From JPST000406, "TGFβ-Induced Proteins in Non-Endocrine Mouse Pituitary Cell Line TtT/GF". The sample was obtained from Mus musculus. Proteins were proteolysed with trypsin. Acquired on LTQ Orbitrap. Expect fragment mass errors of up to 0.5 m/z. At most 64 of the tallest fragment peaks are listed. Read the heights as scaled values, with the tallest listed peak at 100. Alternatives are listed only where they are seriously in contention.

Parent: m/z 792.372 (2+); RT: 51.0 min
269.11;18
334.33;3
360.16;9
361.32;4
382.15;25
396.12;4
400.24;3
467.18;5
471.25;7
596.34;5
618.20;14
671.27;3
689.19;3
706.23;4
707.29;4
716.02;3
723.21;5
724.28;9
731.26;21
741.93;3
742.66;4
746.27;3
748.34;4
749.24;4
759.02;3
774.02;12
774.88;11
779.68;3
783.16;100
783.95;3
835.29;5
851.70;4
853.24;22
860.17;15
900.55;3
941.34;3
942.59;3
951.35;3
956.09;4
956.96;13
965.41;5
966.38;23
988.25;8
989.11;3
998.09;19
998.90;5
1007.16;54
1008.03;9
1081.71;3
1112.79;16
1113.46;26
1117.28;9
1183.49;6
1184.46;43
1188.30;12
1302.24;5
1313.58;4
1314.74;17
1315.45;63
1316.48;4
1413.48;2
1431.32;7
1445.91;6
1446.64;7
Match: HMMAFIEQEANEK[+6.0201] (very strong, 99%)
PTMs: a heavy SILAC label on K13 | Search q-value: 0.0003
Assignments:
b2 269.11
b3-H2O 382.15
y3 396.12
y4 467.18
b4 471.25
y5 596.34
b5 618.20
y6-H2O 706.23
y6 724.28
b6 731.26
precursor-H2O++ 783.16
y7-H2O 835.29
y7 853.24
b7 860.17
y8 966.38
b8 988.25
b8 isotope 989.11
y9 1113.46
b9 1117.28
y10 1184.46
b10 1188.30
y11 1315.45
y11 isotope 1316.48
b12-H2O 1413.48
b12 1431.32
y12 1446.64